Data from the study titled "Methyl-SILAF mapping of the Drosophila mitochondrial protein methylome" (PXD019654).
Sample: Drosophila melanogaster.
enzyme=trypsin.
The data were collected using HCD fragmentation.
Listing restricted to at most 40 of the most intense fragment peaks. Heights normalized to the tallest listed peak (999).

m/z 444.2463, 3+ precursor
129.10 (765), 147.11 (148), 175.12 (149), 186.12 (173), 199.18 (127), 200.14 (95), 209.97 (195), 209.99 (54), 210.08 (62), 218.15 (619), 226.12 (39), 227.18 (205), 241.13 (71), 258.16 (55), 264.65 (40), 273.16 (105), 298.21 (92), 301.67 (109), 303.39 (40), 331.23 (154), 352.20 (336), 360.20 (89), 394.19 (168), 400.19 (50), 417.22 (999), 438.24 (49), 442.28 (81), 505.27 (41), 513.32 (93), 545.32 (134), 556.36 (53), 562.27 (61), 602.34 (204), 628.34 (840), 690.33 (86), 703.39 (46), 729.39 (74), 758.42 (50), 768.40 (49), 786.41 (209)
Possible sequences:
  TRLAADTGKGGQR 99%
PTMs: none
Formula: C53H95N21O19
Precursor error: +4.3 ppm
Bonds covered: 10 of 12
Source protein: ADP,ATP carrier protein (sesB, Q26365)
Position in protein: 154-166
Species: Drosophila melanogaster
Precursor neutral mass: 1329.717 Da
Peak labels: y1+ 175.12; b3++ 186.12; b2-NH3+ 241.13; b2+ 258.16; y5-NH3++ 264.65; y5++ 273.16; y6++ 301.67; y7++ 352.20; y3+ 360.20; y4-NH3+ 400.19; y4+ 417.22; precursor-H2O+++ 438.24; b4+ 442.28; b5+ 513.32; y5+ 545.32; y6+ 602.34; b6+ 628.34; y7+ 703.39; b7+ 729.39; a8+ 758.42; b8-H2O+ 768.40; b8+ 786.41